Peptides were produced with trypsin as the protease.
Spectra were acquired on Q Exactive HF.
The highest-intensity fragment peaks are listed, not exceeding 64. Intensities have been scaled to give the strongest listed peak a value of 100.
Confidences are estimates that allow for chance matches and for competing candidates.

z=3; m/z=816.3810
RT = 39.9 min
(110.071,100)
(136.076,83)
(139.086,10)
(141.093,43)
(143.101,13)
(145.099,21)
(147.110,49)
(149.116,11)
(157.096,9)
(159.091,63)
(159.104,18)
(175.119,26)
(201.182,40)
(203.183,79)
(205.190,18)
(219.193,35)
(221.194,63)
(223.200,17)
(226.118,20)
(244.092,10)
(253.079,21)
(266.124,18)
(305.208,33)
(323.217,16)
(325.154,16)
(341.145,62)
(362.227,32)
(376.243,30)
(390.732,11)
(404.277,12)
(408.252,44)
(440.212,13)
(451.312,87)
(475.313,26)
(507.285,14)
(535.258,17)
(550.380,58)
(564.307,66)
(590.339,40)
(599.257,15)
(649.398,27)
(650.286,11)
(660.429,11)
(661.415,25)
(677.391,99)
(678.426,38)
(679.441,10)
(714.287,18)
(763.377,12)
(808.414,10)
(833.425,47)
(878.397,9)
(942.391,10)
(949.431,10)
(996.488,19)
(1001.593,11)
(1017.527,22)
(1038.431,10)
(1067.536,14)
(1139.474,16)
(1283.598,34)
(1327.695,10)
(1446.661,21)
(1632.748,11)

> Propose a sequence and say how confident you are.
- [+304.2054]-AMGIPQDVQTC[+57.0215]DIDYM[+15.9949]NR, almost certain

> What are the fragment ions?
b(4) (677.391), immonium Y (136.076), b(3) (564.307), int(PQD) (341.145), tag ion (305.208), b(1) (376.243), a(4) (649.398), y(1) (175.119), b(7) (1017.527), y(5) (714.287), y(4)-CH4SO (535.258), y(9)-CH4SO (1139.474), y(4) (599.257), b(2) (507.285), int(PQDV) (440.212), y(5)-CH4SO (650.286), b(10)-H2O (1327.695), y(7) (942.391), y(7)-CH4SO (878.397)

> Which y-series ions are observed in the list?
y1, y4, y5 and y7.

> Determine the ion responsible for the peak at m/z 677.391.
mz=677.391; ion=b(4); description=the first 4 residues (AMGI), charge 1+

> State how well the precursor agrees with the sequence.
The theoretical m/z is 816.3817, which gives an error of -0.9 ppm.